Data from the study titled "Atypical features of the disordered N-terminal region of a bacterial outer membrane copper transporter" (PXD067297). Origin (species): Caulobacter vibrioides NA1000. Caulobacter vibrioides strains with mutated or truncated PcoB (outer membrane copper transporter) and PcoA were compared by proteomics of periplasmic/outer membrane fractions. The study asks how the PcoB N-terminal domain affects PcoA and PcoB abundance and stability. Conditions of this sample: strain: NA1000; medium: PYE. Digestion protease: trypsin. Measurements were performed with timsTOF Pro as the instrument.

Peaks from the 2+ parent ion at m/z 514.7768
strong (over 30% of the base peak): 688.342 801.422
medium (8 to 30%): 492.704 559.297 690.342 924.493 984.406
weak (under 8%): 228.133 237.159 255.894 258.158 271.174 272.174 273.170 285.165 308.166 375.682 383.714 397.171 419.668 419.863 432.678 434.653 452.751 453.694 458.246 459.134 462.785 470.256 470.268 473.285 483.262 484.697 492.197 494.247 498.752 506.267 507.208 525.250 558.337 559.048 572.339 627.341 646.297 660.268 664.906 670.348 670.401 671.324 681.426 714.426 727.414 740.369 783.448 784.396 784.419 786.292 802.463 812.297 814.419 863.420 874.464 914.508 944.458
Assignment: NILETWPR (near certain, 99%)
Formula: C47H73N13O13
Calculated mass: 1027.5451 Da
Share of listed intensity explained: 52%
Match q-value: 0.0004
Protein match: NAD-specific glutamate dehydrogenase GdhZ (gdhZ, A0A0H3C571)
Position in protein: 354-361
Taxon: Caulobacter vibrioides
Neutral mass: 1027.539 Da
Order not shown by the fragments: P7-R8
Fragment assignments:
m/z 228.133: b2
m/z 272.174: y2
m/z 458.246: y3
m/z 470.256: b4
m/z 506.267: parent-NH3^2+
m/z 559.297: y4
m/z 671.324: y5-NH3
m/z 688.342: y5
m/z 740.369: b6-NH3
m/z 784.396: y6-NH3
m/z 801.422: y6
m/z 914.508: y7